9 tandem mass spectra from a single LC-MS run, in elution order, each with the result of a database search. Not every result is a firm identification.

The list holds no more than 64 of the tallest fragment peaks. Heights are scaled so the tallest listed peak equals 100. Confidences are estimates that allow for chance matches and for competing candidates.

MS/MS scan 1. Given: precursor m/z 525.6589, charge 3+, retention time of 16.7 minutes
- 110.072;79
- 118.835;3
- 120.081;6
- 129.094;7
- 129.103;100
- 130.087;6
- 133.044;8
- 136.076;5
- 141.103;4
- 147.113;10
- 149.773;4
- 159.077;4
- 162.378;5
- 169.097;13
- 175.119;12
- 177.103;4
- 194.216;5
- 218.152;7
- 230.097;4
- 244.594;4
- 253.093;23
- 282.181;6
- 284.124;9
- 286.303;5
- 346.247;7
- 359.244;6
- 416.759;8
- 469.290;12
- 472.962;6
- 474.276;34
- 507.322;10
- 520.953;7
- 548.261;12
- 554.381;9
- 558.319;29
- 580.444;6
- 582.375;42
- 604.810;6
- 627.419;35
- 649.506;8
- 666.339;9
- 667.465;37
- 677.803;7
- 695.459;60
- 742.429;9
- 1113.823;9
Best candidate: RQAILLHDPAIKAK with an M+1 precursor (confidence 0.99)
Calculated mass: 1572.9464 Da | Intensity explained: 75% | Bond coverage: 9 of 13 | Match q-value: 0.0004
Annotated peaks:
- 110.072;79 <immonium H>
- 118.835;3 <?>
- 120.081;6 <?>
- 129.094;7 <?>
- 129.103;100 <y1-18>
- 130.087;6 <y1-17>
- 133.044;8 <?>
- 136.076;5 <?>
- 141.103;4 <PA-28 internal>
- 147.113;10 <y1>
- 149.773;4 <?>
- 159.077;4 <?>
- 162.378;5 <?>
- 169.097;13 <PA internal>
- 175.119;12 <?>
- 177.103;4 <?>
- 194.216;5 <?>
- 218.152;7 <y2>
- 230.097;4 <?>
- 244.594;4 <?>
- 253.093;23 <HD internal>
- 282.181;6 <PAI internal>
- 284.124;9 <DPA internal>
- 286.303;5 <?>
- 346.247;7 <y3>
- 359.244;6 <?>
- 416.759;8 <b7^2>
- 469.290;12 <b4>
- 472.962;6 <?>
- 474.276;34 <b8^2>
- 507.322;10 <?>
- 520.953;7 <?>
- 548.261;12 <?>
- 554.381;9 <a5>
- 558.319;29 <b10^2>
- 580.444;6 <?>
- 582.375;42 <b5>
- 604.810;6 <?>
- 627.419;35 <y6>
- 649.506;8 <?>
- 666.339;9 <?>
- 667.465;37 <a6>
- 677.803;7 <?>
- 695.459;60 <b6>
- 742.429;9 <?>
- 1113.823;9 <?>

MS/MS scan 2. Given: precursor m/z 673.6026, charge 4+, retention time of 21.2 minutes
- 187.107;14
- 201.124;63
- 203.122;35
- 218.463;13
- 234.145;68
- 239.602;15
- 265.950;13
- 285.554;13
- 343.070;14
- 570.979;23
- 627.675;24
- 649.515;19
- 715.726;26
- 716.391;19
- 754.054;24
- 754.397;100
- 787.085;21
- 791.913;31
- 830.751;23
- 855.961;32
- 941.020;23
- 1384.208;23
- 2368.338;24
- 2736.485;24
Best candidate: SIMVDYTGIKSQKGGRPPAQAAAESK with an M+1 precursor (confidence 0.90)
Calculated mass: 2689.3857 Da | Intensity explained: 52% | Bond coverage: 8 of 25 | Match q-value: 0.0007 | Protein's organism: Salmo salar
Annotated peaks:
- 187.107;14 <?>
- 201.124;63 <b2>
- 203.122;35 <?>
- 218.463;13 <?>
- 234.145;68 <y2>
- 239.602;15 <?>
- 265.950;13 <?>
- 285.554;13 <?>
- 343.070;14 <?>
- 570.979;23 <y17^3>
- 627.675;24 <y19^3>
- 649.515;19 <?>
- 715.726;26 <y21^3>
- 716.391;19 <?>
- 754.054;24 <y22^3>
- 754.397;100 <?>
- 787.085;21 <y23^3>
- 791.913;31 <y16^2>
- 830.751;23 <y24^3>
- 855.961;32 <y17^2>
- 941.020;23 <y19^2>
- 1384.208;23 <?>
- 2368.338;24 <?>
- 2736.485;24 <?>

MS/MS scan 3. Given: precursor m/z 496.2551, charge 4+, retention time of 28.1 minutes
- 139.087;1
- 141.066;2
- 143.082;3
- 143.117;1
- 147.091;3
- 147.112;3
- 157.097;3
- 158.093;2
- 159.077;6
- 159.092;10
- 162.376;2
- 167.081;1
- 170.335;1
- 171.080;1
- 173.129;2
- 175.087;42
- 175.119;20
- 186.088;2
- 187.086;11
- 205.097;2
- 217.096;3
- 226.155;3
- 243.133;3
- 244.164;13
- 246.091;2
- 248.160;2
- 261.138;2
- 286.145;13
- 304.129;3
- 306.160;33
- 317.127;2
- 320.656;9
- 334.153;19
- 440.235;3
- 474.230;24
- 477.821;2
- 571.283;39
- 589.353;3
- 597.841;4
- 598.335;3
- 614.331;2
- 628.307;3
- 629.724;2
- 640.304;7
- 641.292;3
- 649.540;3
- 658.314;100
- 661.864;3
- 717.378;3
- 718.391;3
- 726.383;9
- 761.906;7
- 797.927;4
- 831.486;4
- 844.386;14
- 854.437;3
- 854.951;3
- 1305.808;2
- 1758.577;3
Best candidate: AAMNAAEQFIREKNYPK with an M+1 precursor (confidence 0.99)
Calculated mass: 1979.9887 Da | Intensity explained: 32% | Bond coverage: 9 of 16 | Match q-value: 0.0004 | Protein's organism: Salmo salar
Annotated peaks:
- 139.087;1 <?>
- 141.066;2 <?>
- 143.082;3 <b2>
- 143.117;1 <?>
- 147.091;3 <?>
- 147.112;3 <y1>
- 157.097;3 <?>
- 158.093;2 <?>
- 159.077;6 <?>
- 159.092;10 <?>
- 162.376;2 <?>
- 167.081;1 <?>
- 170.335;1 <?>
- 171.080;1 <?>
- 173.129;2 <?>
- 175.087;42 <?>
- 175.119;20 <?>
- 186.088;2 <?>
- 187.086;11 <?>
- 205.097;2 <?>
- 217.096;3 <?>
- 226.155;3 <y2-18>
- 243.133;3 <?>
- 244.164;13 <y2>
- 246.091;2 <?>
- 248.160;2 <?>
- 261.138;2 <y4^2>
- 286.145;13 <?>
- 304.129;3 <?>
- 306.160;33 <?>
- 317.127;2 <AMN internal>
- 320.656;9 <?>
- 334.153;19 <?>
- 440.235;3 <?>
- 474.230;24 <?>
- 477.821;2 <?>
- 571.283;39 <?>
- 589.353;3 <?>
- 597.841;4 <y9^2>
- 598.335;3 <?>
- 614.331;2 <?>
- 628.307;3 <?>
- 629.724;2 <?>
- 640.304;7 <?>
- 641.292;3 <?>
- 649.540;3 <?>
- 658.314;100 <b12-17^2>
- 661.864;3 <y10^2>
- 717.378;3 <y11-18^2>
- 718.391;3 <?>
- 726.383;9 <y11^2>
- 761.906;7 <y12^2>
- 797.927;4 <?>
- 831.486;4 <?>
- 844.386;14 <?>
- 854.437;3 <y14^2>
- 854.951;3 <?>
- 1305.808;2 <?>
- 1758.577;3 <?>

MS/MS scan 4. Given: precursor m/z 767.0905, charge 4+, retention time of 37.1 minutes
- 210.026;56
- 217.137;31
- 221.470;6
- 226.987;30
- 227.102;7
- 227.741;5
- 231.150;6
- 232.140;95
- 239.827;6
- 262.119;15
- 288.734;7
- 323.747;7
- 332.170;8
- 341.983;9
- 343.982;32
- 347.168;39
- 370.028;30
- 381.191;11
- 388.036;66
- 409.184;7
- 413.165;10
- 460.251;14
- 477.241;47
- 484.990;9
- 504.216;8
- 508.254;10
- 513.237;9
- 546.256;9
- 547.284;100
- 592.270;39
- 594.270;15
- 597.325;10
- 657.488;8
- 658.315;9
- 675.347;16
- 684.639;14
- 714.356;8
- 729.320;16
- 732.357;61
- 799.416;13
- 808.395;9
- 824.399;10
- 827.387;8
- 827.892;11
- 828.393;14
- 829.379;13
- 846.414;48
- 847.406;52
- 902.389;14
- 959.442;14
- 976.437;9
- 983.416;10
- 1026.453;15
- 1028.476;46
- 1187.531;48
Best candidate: GFGFVKYDNPEDAKDAM(+15.99)DAMNGQSLDGR with an M+1 precursor (confidence 0.50); else GFGFVKYDNPEDAKDAMDAM(+15.99)NGQSLDGR with an M+1 precursor (confidence 0.40)
Annotated peaks (top candidate):
- 210.026;56 <?>
- 217.137;31 <?>
- 221.470;6 <?>
- 226.987;30 <?>
- 227.102;7 <PE internal>
- 227.741;5 <?>
- 231.150;6 <?>
- 232.140;95 <y2>
- 239.827;6 <?>
- 262.119;15 <b3>
- 288.734;7 <?>
- 323.747;7 <?>
- 332.170;8 <?>
- 341.983;9 <?>
- 343.982;32 <?>
- 347.168;39 <y3>
- 370.028;30 <?>
- 381.191;11 <a4>
- 388.036;66 <?>
- 409.184;7 <b4>
- 413.165;10 <PEDA internal>
- 460.251;14 <y4>
- 477.241;47 <?>
- 484.990;9 <?>
- 504.216;8 <?>
- 508.254;10 <b5>
- 513.237;9 <?>
- 546.256;9 <?>
- 547.284;100 <y5>
- 592.270;39 <?>
- 594.270;15 <?>
- 597.325;10 <?>
- 657.488;8 <?>
- 658.315;9 <y6-17>
- 675.347;16 <y6>
- 684.639;14 <?>
- 714.356;8 <y7-18>
- 729.320;16 <?>
- 732.357;61 <y7>
- 799.416;13 <b7>
- 808.395;9 <?>
- 824.399;10 <?>
- 827.387;8 <?>
- 827.892;11 <?>
- 828.393;14 <y8-18>
- 829.379;13 <y8-17>
- 846.414;48 <y8>
- 847.406;52 <?>
- 902.389;14 <?>
- 959.442;14 <y9-18>
- 976.437;9 <?>
- 983.416;10 <?>
- 1026.453;15 <?>
- 1028.476;46 <b9>
- 1187.531;48 <?>

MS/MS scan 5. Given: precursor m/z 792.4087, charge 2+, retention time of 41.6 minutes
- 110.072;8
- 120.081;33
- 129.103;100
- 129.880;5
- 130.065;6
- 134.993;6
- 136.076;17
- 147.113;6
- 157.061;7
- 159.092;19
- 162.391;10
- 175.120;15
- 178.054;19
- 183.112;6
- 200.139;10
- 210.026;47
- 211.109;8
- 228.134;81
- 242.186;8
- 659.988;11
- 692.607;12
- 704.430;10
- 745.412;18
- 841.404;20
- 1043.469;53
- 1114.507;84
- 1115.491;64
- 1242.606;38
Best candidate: INIKASDMMQYLR with an M+1 precursor (confidence 0.99)
Calculated mass: 1581.8007 Da | Intensity explained: 46% | Bond coverage: 6 of 12 | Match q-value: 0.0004
Annotated peaks:
- 110.072;8 <?>
- 120.081;33 <?>
- 129.103;100 <?>
- 129.880;5 <?>
- 130.065;6 <?>
- 134.993;6 <?>
- 136.076;17 <immonium Y>
- 147.113;6 <?>
- 157.061;7 <?>
- 159.092;19 <?>
- 162.391;10 <?>
- 175.120;15 <y1>
- 178.054;19 <?>
- 183.112;6 <?>
- 200.139;10 <a2>
- 210.026;47 <?>
- 211.109;8 <b2-17>
- 228.134;81 <b2>
- 242.186;8 <IK internal>
- 659.988;11 <?>
- 692.607;12 <?>
- 704.430;10 <?>
- 745.412;18 <?>
- 841.404;20 <y6>
- 1043.469;53 <y8>
- 1114.507;84 <y9>
- 1115.491;64 <?>
- 1242.606;38 <y10>

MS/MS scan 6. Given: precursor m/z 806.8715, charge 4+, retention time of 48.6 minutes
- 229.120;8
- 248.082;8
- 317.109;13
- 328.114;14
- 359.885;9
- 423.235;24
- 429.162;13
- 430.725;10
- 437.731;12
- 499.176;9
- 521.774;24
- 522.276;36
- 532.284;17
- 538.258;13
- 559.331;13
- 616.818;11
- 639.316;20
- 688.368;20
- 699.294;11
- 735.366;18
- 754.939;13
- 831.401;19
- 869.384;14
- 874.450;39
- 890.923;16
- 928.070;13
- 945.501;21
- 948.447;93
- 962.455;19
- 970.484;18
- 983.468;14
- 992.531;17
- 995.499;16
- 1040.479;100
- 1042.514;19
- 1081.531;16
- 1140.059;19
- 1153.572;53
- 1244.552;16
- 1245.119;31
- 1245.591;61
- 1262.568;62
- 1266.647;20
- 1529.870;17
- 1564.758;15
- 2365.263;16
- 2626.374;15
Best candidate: NSDQASMPDDTAAQKVC(+57.02)HLLGMNVTDFTR with an M+2 precursor (confidence 0.90)
Calculated mass: 3221.4540 Da | Intensity explained: 33% | Bond coverage: 11 of 28 | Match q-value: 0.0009
Annotated peaks:
- 229.120;8 <?>
- 248.082;8 <?>
- 317.109;13 <b3>
- 328.114;14 <PDD internal>
- 359.885;9 <?>
- 423.235;24 <y3>
- 429.162;13 <PDDT internal>
- 430.725;10 <?>
- 437.731;12 <?>
- 499.176;9 <b5-17>
- 521.774;24 <?>
- 522.276;36 <?>
- 532.284;17 <?>
- 538.258;13 <y4>
- 559.331;13 <?>
- 616.818;11 <?>
- 639.316;20 <y5>
- 688.368;20 <?>
- 699.294;11 <?>
- 735.366;18 <?>
- 754.939;13 <?>
- 831.401;19 <?>
- 869.384;14 <?>
- 874.450;39 <?>
- 890.923;16 <?>
- 928.070;13 <?>
- 945.501;21 <?>
- 948.447;93 <?>
- 962.455;19 <?>
- 970.484;18 <?>
- 983.468;14 <y8>
- 992.531;17 <?>
- 995.499;16 <y17^2>
- 1040.479;100 <y9>
- 1042.514;19 <?>
- 1081.531;16 <y19^2>
- 1140.059;19 <?>
- 1153.572;53 <y10>
- 1244.552;16 <?>
- 1245.119;31 <y22^2>
- 1245.591;61 <?>
- 1262.568;62 <?>
- 1266.647;20 <y11>
- 1529.870;17 <?>
- 1564.758;15 <?>
- 2365.263;16 <?>
- 2626.374;15 <?>

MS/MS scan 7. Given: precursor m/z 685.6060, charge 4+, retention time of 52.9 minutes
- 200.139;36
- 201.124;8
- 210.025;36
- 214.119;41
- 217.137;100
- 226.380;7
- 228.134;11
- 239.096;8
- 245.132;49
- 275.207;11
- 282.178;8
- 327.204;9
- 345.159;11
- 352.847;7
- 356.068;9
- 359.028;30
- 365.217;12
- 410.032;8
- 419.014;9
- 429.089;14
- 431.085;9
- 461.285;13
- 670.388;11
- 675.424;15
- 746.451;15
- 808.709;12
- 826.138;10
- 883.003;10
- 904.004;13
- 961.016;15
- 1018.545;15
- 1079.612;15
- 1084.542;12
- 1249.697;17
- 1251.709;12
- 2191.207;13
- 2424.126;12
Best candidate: IMVNLMDDSGN(+0.98)GKLGLGEFATLWKK with an M+1 precursor (confidence 0.50); else IMVNLMDDSGNGKLGLGEFATLWKK with an M+2 precursor (confidence 0.35); else IMVN(+0.98)LMDDSGNGKLGLGEFATLWKK with an M+1 precursor (confidence 0.05)
Annotated peaks (top candidate):
- 200.139;36 <?>
- 201.124;8 <?>
- 210.025;36 <?>
- 214.119;41 <?>
- 217.137;100 <a2>
- 226.380;7 <?>
- 228.134;11 <GLG internal>
- 239.096;8 <?>
- 245.132;49 <b2>
- 275.207;11 <y2>
- 282.178;8 <?>
- 327.204;9 <VNL internal>
- 345.159;11 <MVN internal>
- 352.847;7 <?>
- 356.068;9 <?>
- 359.028;30 <?>
- 365.217;12 <y6-17^2>
- 410.032;8 <?>
- 419.014;9 <?>
- 429.089;14 <?>
- 431.085;9 <?>
- 461.285;13 <y3>
- 670.388;11 <?>
- 675.424;15 <y5>
- 746.451;15 <y6>
- 808.709;12 <?>
- 826.138;10 <?>
- 883.003;10 <?>
- 904.004;13 <y17^2>
- 961.016;15 <?>
- 1018.545;15 <?>
- 1079.612;15 <?>
- 1084.542;12 <y20^2>
- 1249.697;17 <y11>
- 1251.709;12 <?>
- 2191.207;13 <?>
- 2424.126;12 <?>

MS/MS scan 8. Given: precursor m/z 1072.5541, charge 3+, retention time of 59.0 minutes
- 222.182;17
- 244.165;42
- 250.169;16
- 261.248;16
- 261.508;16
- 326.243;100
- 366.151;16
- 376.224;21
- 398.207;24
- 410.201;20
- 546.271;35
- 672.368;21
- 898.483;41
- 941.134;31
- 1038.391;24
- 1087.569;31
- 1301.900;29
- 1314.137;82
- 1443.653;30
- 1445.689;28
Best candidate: VLIVYPWTQRYFGSFGDVSTPAAIMGNPK with an M+1 precursor (confidence 0.60)
Annotated peaks:
- 222.182;17 <?>
- 244.165;42 <y2>
- 250.169;16 <?>
- 261.248;16 <?>
- 261.508;16 <?>
- 326.243;100 <b3>
- 366.151;16 <?>
- 376.224;21 <IVY internal>
- 398.207;24 <y4-17>
- 410.201;20 <?>
- 546.271;35 <y5>
- 672.368;21 <?>
- 898.483;41 <y9>
- 941.134;31 <?>
- 1038.391;24 <?>
- 1087.569;31 <?>
- 1301.900;29 <?>
- 1314.137;82 <y24^2>
- 1443.653;30 <?>
- 1445.689;28 <?>

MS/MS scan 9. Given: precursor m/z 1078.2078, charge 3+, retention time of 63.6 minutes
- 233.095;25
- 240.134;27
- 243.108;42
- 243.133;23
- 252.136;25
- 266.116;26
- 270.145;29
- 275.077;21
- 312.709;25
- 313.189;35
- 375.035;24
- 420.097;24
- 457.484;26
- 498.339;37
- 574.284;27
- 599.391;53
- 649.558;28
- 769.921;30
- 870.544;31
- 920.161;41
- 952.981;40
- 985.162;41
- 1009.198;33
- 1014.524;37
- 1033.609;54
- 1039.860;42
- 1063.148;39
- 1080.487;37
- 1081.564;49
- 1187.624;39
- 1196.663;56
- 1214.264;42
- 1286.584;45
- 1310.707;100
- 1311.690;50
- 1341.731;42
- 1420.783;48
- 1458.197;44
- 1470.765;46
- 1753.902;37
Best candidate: NQAFLEMNTVDQAQTMVNYYATVTPLIR with an M+1 precursor (confidence 0.75); else NQAFLEMNTVDQAQTMVN(+0.98)YYATVTPLIR (confidence 0.05)
Annotated peaks (top candidate):
- 233.095;25 <?>
- 240.134;27 <?>
- 243.108;42 <b2>
- 243.133;23 <?>
- 252.136;25 <?>
- 266.116;26 <?>
- 270.145;29 <?>
- 275.077;21 <?>
- 312.709;25 <?>
- 313.189;35 <?>
- 375.035;24 <?>
- 420.097;24 <?>
- 457.484;26 <?>
- 498.339;37 <y4>
- 574.284;27 <?>
- 599.391;53 <y5>
- 649.558;28 <?>
- 769.921;30 <?>
- 870.544;31 <y8>
- 920.161;41 <?>
- 952.981;40 <?>
- 985.162;41 <?>
- 1009.198;33 <?>
- 1014.524;37 <?>
- 1033.609;54 <y9>
- 1039.860;42 <?>
- 1063.148;39 <?>
- 1080.487;37 <?>
- 1081.564;49 <?>
- 1187.624;39 <?>
- 1196.663;56 <y10>
- 1214.264;42 <?>
- 1286.584;45 <?>
- 1310.707;100 <y11>
- 1311.690;50 <?>
- 1341.731;42 <?>
- 1420.783;48 <?>
- 1458.197;44 <?>
- 1470.765;46 <?>
- 1753.902;37 <?>

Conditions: organism=Salmo salar. The study tested how diets with graded levels of black soldier fly larvae meal or paste, replacing part of the protein of a fishmeal and plant protein control diet, affect gut health, immune response and the skin mucus proteome of pre-smolt Atlantic salmon. Seven diets (two controls, three larvae meal levels, two larvae paste levels) were fed to triplicate tanks for seven weeks, and skin mucus from three fish per diet was analysed by label-free proteomics. Skin mucus soluble protein (20 µg in PBS, pH 8 with ammonium bicarbonate) digested with trypsin overnight; nanoLC (Ultimate 3000) coupled to Q Exactive LC-MS/MS; MaxQuant label-free (MaxLFQ) quantification against salmon proteome. Recorded for this sample: material: skin mucus; time: 7 weeks of feeding. enzyme=trypsin. The spectra come from Q Exactive, and fragmentation was by HCD.